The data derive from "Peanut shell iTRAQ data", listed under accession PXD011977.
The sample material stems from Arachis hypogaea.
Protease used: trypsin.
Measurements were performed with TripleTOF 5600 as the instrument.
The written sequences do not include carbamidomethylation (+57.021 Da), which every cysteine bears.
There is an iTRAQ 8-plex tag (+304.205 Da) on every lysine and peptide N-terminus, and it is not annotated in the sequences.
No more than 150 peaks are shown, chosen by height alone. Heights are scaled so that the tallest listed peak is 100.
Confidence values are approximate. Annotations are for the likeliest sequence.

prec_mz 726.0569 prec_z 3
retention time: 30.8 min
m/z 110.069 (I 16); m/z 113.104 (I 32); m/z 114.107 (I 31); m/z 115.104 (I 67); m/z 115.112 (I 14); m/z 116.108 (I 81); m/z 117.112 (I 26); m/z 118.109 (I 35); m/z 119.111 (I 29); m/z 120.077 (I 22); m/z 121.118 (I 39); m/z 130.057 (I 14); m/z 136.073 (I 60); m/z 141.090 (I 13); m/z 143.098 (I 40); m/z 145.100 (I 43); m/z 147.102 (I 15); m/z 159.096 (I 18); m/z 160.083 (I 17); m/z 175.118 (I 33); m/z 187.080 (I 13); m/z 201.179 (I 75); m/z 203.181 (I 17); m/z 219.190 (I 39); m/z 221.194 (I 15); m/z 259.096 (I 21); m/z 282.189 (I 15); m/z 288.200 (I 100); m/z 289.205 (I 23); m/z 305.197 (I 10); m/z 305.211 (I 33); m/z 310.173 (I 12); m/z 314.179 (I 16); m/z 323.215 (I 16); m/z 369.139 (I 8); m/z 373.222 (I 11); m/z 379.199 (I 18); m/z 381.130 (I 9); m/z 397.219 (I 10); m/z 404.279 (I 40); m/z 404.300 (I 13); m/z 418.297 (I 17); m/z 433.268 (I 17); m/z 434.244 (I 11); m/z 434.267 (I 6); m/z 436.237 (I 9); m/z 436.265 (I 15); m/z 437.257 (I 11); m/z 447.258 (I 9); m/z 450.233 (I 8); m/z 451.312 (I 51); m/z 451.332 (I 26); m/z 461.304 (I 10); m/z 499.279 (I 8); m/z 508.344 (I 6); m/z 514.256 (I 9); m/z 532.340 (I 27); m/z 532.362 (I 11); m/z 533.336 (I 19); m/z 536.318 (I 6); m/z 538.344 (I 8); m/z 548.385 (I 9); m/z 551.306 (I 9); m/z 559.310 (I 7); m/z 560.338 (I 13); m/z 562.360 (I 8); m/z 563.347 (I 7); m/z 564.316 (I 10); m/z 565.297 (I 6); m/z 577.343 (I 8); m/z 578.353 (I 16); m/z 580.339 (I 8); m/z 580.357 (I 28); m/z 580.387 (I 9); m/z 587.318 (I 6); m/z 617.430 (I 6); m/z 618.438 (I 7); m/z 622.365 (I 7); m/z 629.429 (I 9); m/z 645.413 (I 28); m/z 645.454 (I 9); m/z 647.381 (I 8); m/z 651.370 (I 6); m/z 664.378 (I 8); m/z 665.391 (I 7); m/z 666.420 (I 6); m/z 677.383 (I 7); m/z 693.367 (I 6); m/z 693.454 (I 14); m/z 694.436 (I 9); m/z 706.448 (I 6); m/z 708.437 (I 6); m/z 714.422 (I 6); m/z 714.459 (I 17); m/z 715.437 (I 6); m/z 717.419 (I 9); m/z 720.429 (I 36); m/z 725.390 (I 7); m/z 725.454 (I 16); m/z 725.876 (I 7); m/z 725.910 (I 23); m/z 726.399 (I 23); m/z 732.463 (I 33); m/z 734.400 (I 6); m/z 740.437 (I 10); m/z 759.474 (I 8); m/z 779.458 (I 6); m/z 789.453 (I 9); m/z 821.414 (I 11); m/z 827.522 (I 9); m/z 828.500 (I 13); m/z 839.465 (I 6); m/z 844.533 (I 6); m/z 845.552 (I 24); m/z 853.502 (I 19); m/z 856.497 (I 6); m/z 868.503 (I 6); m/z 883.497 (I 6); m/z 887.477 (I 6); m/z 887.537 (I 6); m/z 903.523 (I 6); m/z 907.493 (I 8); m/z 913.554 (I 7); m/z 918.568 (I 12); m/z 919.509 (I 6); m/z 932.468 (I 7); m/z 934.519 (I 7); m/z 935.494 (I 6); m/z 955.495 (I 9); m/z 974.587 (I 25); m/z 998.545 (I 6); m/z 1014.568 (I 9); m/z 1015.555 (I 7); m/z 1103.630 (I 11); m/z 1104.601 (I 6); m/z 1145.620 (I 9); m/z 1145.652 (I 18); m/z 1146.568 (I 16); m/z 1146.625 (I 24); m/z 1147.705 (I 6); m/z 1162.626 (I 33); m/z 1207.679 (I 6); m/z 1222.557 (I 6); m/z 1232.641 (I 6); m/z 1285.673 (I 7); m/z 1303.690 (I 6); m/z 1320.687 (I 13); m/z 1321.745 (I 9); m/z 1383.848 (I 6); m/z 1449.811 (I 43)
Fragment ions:
451.312: y1 +K
580.357: y2 +E
693.454: y3 +L
856.497: y4 +Y
404.279: b1 +V
532.340: b2 +Q
645.413: b3 +L
732.463: b4 +S
845.552: b5 +L
974.587: b6 +E
1103.630: b7 +E
1320.687: b9 +CG
562.360: y2-H2O
563.347: y2-NH3
714.459: b4-H2O
715.437: b4-NH3
827.522: b5-H2O
828.500: b5-NH3
617.430: a3
305.211: cleaved tag
113.104: reporter
114.107: reporter
115.104: reporter
115.112: reporter
116.108: reporter
117.112: reporter
118.109: reporter
119.111: reporter
121.118: reporter
ID: VQLSLEECGYLEK
Estimated confidence: 0.99
Modifications: only the fixed ones
Monoisotopic mass: 2175.1707 Da
Explained intensity: 31%
From protein: Cupin type-1 domain-containing protein (Ahy_A06g027763, A0A445CPP8)
Position in protein: 36-48
Protein's organism: Arachis hypogaea
Residues whose order the peaks leave open: C8-G9